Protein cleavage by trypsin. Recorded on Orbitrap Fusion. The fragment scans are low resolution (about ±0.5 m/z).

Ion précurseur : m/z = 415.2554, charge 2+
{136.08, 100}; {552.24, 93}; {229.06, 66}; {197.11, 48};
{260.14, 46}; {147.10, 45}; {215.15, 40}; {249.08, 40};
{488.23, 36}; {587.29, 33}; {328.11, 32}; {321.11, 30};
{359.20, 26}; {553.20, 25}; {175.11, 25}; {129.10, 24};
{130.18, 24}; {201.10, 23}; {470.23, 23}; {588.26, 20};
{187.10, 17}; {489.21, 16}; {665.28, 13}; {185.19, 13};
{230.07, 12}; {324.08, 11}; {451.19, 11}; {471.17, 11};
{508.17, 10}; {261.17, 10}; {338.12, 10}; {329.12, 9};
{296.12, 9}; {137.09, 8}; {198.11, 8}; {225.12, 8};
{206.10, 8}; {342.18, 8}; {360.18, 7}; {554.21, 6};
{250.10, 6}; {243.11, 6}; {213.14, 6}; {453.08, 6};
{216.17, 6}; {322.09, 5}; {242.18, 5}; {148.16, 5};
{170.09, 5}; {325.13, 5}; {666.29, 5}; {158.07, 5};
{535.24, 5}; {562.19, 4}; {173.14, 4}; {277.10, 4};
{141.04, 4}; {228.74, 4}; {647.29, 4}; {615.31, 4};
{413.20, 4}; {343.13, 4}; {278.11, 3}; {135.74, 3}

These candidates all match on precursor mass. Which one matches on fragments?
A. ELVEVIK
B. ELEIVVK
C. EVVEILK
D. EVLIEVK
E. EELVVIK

Candidate A, ELVEVIK. Matched ions (b and y): 8 for A, 4 for B, 4 for C, 4 for D and 5 for E.

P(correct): 0.99
Interpreted peaks:
129.10 y1-H2O
147.10 y1
215.15 a2
225.12 b2-H2O
242.18 y2-H2O
260.14 y2
324.08 b3-H2O
342.18 b3
359.20 y3
360.18 y3+i
453.08 b4-H2O
470.23 y4-H2O
488.23 y4
489.21 y4+i
552.24 b5-H2O
553.20 b5-H2O+i
587.29 y5
665.28 b6-H2O
666.29 b6-H2O+i